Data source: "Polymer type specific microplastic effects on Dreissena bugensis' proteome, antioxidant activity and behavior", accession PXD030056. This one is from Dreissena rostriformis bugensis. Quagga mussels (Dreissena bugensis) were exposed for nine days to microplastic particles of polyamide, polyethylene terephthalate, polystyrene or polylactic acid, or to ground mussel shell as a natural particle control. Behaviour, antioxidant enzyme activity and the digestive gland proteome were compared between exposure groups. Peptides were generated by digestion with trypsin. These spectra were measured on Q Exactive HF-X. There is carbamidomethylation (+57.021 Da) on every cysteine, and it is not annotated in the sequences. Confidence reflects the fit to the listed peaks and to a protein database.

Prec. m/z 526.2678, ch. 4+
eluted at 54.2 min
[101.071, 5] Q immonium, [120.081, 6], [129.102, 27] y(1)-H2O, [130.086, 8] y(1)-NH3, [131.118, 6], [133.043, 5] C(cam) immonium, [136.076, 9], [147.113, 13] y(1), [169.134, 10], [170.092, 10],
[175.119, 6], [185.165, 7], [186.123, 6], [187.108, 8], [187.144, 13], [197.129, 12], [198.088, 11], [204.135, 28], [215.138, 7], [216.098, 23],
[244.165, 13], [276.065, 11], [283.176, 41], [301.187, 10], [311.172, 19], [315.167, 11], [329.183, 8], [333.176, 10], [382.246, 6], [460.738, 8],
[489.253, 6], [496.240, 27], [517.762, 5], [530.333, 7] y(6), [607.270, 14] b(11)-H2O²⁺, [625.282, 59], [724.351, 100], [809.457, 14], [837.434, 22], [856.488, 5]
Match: ICDVQEGDKADVNKAVAAAK
Match confidence: toss-up
Alternative assignments: none
Observed mass: 2101.042 Da